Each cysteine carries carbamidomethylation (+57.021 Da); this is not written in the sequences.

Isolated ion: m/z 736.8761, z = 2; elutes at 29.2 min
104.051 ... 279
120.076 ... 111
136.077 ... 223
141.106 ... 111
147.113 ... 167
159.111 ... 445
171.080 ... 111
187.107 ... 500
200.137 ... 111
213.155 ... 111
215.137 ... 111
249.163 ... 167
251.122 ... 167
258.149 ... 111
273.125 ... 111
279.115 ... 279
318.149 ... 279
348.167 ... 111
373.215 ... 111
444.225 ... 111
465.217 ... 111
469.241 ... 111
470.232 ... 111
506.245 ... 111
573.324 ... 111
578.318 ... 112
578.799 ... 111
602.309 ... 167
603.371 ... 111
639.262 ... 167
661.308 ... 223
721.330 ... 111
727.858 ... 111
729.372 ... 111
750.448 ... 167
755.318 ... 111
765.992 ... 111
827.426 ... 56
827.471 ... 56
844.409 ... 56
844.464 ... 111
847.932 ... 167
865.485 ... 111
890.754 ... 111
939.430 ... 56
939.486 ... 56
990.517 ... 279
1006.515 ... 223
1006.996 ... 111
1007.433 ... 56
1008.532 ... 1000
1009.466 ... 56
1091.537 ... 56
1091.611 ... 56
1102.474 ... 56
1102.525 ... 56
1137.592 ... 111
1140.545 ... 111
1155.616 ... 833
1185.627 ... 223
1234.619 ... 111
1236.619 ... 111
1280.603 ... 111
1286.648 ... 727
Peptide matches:
1. SVMFGSNFITIEK | 0.99
Elemental formula: C67H105N15O20S
Precursor mass error: -0.3 ppm
Share of listed intensity explained: 51%
Cleavages seen: 6 of 12
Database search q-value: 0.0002
Labelled peaks: 1008.532 is y9; 1155.616 is y10; 1286.648 is y11; 187.107 is b2; 159.111 is a2; 104.051 is Imm-M; 279.115 is int MF; 318.149 is b3; 990.517 is y9-H2O; 147.113 is y1; 251.122 is int MF-CO; 750.448 is y6; 258.149 is y2-H2O; 465.217 is b4; 603.371 is y5; 1137.592 is y10-H2O

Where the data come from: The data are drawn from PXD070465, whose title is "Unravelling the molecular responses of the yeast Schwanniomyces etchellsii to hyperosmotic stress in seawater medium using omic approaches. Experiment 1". Conditions of this sample: organism: Schwanniomyces etchellsii; strain: CECT 11406; material: yeast cells. Digestion enzyme: trypsin. Acquisition was done on TripleTOF 6600+.